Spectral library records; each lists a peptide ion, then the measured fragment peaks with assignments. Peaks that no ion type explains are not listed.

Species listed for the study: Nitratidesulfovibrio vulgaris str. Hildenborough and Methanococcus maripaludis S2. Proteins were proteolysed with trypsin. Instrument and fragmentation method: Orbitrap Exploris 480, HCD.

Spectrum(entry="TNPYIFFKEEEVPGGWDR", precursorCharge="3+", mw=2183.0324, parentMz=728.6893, mz_array=np.array([1595.745,1448.700,1398.665,1301.618,1173.514,1044.478,994.511,984.983,936.458,915.437,854.925,798.380,786.390,724.851,687.323,670.294,668.344,651.311,590.271,572.278,533.247,521.278,476.217,459.189,374.209,344.165,276.172,261.125,233.129,216.099,199.072,197.129,188.104,175.120,169.134,136.076,120.081,102.056]), intensity_array=np.array([3,4,3,7,13,9,3,25,6,8,10,9,9,4,100,3,5,5,17,3,4,6,3,4,12,41,3,18,14,24,4,4,4,11,6,5,8,3]), ann=["y(13)","y(12)","b(11)","y(11)","y(10)","y(9)","b(8)-17","y(16)^2","y(15)^2","y(8)","b(15)^2","y(13)^2","y(7)","y(12)^2","y(6)","y(6)-17","PYIFF internal","y(11)^2","y(5)","b(5)-17","y(4)","PYIF internal","b(4)","b(4)-17","PYI internal","y(6)^2","FK internal","PY internal","PY-28 internal","b(2)","b(2)-17","VP internal","a(2)","y(1)","VP-28 internal","imm. Y","imm. F","imm. E"])
Probability correct: 0.99

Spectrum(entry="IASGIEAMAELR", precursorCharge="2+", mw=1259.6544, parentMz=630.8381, mz_array=np.array([1147.580,1076.544,1058.536,989.512,932.492,819.405,801.399,690.361,621.834,619.325,565.289,488.284,442.266,424.256,417.250,414.272,387.186,329.183,311.172,301.188,288.203,272.161,258.145,243.136,240.136,216.099,198.088,185.129,175.120,171.114,159.077,157.134,143.118,104.054,102.055]), intensity_array=np.array([26,81,3,29,16,100,8,49,6,28,3,15,3,3,5,10,6,15,9,9,11,4,12,3,4,4,3,35,8,3,4,27,5,4,5]), ann=["y(11)","y(10)","y(10)-18","y(9)","y(8)","y(7)","y(7)-18","y(6)","precursor-18^2","y(5)","y(11)-18^2","y(4)","b(5)","b(5)-18","y(3)","a(5)","SGIE internal","b(4)","b(4)-18","a(4)","y(2)","b(3)","SGI internal","IE internal","SGI-18 internal","ASG internal","ASG-18 internal","b(2)","y(1)","GI internal","AS internal","a(2)","GI-28 internal","imm. M","imm. E"])
Probability correct: 0.99

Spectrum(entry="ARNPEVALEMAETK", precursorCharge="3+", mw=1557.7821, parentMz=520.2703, mz_array=np.array([991.521,980.525,892.449,874.437,851.477,823.484,821.411,738.392,708.325,690.316,667.354,579.282,568.286,540.291,461.174,448.242,445.214,433.179,426.240,377.204,369.699,361.187,359.195,342.190,334.181,332.129,325.669,314.119,284.647,248.162,243.134,230.152,228.147,227.104,215.140,203.086,201.087,185.129,171.114,157.134,147.113,143.119,130.086,129.103,104.053,102.055]), intensity_array=np.array([8,10,32,3,15,6,46,83,71,17,60,53,100,11,3,28,4,3,3,11,11,6,14,32,11,6,5,4,18,30,10,3,3,4,6,3,7,8,3,14,7,3,4,14,7,10]), ann=["y(9)","b(9)","y(8)","y(8)-18","b(8)","a(8)","y(7)","b(7)","y(6)","y(6)-18","b(6)","y(5)","b(5)","a(5)","EMAE internal","y(4)","ALEM internal","MAET internal","b(8)^2","y(3)","b(7)^2","b(7)-17^2","y(3)-18","b(3)","b(6)^2","EMA internal","b(6)-17^2","EMA-18 internal","b(5)^2","y(2)","LE internal","y(2)-18","b(2)","PE internal","LE-28 internal","MA internal","AE internal","AL internal","VA internal","AL-28 internal","y(1)","VA-28 internal","y(1)-17","y(1)-18","imm. M","imm. E"])
Probability correct: 0.99